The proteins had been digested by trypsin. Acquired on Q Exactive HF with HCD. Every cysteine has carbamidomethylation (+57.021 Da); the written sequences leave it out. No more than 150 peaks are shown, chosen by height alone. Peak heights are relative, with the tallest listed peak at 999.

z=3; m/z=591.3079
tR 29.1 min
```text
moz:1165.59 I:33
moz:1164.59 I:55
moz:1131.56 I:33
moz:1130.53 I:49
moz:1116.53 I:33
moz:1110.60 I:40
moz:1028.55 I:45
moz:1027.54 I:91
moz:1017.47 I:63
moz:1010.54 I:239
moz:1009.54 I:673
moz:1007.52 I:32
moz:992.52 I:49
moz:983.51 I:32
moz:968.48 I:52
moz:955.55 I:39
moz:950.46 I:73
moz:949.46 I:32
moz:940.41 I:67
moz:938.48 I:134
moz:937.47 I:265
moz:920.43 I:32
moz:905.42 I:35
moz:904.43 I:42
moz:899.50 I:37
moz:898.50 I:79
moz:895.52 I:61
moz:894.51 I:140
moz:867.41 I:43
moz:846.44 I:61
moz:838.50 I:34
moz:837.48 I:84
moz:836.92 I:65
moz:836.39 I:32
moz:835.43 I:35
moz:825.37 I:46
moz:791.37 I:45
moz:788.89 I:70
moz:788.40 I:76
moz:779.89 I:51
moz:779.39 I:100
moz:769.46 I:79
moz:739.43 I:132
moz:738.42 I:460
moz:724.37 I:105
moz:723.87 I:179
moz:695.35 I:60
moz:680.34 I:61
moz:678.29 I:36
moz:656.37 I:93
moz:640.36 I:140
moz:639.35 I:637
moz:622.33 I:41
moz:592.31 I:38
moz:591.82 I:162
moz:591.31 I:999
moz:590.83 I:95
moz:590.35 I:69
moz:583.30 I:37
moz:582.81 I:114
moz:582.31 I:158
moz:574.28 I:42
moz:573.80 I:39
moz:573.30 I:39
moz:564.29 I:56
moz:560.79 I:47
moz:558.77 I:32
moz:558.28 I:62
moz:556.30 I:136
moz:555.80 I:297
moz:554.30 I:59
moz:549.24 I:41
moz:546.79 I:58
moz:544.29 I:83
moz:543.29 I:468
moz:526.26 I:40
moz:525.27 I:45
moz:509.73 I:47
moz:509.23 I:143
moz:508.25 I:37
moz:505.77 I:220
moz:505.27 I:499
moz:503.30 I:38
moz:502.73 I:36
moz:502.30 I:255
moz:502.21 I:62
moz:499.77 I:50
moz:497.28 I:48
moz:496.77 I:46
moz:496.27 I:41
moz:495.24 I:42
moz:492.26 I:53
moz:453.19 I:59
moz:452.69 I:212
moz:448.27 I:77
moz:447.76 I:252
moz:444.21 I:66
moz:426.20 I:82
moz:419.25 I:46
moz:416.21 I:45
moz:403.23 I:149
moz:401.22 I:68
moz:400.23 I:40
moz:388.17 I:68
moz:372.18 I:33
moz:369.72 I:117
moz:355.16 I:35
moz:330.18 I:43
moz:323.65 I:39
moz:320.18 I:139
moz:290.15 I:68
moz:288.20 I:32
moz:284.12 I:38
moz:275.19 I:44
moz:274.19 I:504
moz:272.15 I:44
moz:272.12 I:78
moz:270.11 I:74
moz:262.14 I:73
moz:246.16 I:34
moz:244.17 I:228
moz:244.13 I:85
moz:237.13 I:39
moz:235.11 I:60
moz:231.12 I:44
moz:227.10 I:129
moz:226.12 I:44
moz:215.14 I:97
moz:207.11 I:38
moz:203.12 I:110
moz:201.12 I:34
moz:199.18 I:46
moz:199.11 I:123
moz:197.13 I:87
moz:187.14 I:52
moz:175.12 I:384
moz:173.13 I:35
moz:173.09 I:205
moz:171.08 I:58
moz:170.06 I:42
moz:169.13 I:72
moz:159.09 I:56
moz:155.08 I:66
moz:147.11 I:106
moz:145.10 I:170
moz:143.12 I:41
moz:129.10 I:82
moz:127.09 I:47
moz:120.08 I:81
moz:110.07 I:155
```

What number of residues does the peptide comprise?
The peptide is 17 residues long.

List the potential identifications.
VPEGPGAHEELLPGDVR
Posterior probability: 90%

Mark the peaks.
1009.54 [y9-H2O]; 639.35 [y6-NH3]; 274.19 [y2]; 505.27 [y9-H2O 2+]; 543.29 [y5]; 175.12 [y1]; 1010.54 [y9-H2O isotope]; 505.77 [y9-H2O 2+ isotope]; 723.87 [y14 2+]; 110.07 [imm(H)]; 509.23 [internal HEEL]; 640.36 [y6-NH3 isotope]; 320.18 [y6-NH3 2+]; 227.10 [internal PE]; 199.11 [internal PE-CO]; 724.37 [y14 2+ isotope]; 779.39 [y15-H2O 2+]; 656.37 [y6]; 1027.54 [y9]; 197.13 [b2]; 544.29 [y5 isotope]; 769.46 [y7]; 898.50 [y8]; 788.40 [y15 2+]; 270.11 [internal PGD]; 169.13 [a2]; 788.89 [y15 2+ isotope]; 155.08 [internal GP]; 836.92 [y16 2+]; 558.28 [y16 3+]; 695.35 [y13 2+]; 1164.59 [y10]; 779.89 [y15-H2O 2+ isotope]; 127.09 [internal GP-CO]; 525.27 [y5-H2O]; 1028.55 [y9 isotope]; 226.12 [internal PGA]; 275.19 [y2 isotope]; 272.15 [y5 2+]; 526.26 [y5-NH3]; 573.80 [y10-H2O 2+]; 284.12 [internal PEG]; 899.50 [y8 isotope]; 1116.53 [b11]; 1165.59 [y10 isotope]; 558.77 [b11 2+]